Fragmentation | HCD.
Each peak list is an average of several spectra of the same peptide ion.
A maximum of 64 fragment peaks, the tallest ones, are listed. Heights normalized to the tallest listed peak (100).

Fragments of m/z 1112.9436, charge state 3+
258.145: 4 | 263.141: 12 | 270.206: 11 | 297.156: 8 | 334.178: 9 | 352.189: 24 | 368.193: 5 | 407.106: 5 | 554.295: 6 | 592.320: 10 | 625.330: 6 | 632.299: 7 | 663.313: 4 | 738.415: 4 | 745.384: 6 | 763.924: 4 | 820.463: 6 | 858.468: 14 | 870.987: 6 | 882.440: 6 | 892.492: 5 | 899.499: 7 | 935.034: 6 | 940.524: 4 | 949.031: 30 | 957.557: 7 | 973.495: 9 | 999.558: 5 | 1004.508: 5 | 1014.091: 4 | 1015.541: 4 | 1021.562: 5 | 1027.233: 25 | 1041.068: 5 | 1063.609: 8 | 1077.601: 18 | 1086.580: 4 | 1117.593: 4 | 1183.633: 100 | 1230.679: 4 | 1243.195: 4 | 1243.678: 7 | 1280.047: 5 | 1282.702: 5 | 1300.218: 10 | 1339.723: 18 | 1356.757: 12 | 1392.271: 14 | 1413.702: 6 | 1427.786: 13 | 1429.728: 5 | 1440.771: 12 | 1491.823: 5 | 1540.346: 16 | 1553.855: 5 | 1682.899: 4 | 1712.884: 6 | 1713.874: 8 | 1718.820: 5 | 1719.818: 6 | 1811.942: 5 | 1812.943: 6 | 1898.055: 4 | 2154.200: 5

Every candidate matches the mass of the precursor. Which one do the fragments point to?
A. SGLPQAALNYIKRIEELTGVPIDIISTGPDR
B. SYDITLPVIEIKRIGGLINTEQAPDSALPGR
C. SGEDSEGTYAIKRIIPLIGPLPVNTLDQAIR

A. b and y ion matches: 30 for A, 1 for B and 0 for C.

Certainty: 99%
Interpreted peaks:
258.15 b3
297.16 int PQA
368.19 int PQAA
554.30 b6
592.32 y11++
625.33 b7
632.30 y6
738.42 b8
745.38 y7
858.47 y8
892.49 b16++
940.52 b17-NH3++
949.03 b17++
973.50 y9
999.56 b18++
1027.23 y28+++
1041.07 y19++
1077.60 b20++
1086.58 y10
1183.63 y11
1243.20 y22++
1243.68 y22++ iso1
1282.70 y12
1300.22 y23++
1339.72 y13
1356.76 y24++
1392.27 y25++
1427.79 y26++
1440.77 y14
1491.82 y27++
1540.35 y28++
1553.86 y15
1682.90 y16
1811.94 y17
1812.94 y17 iso1
2154.20 b20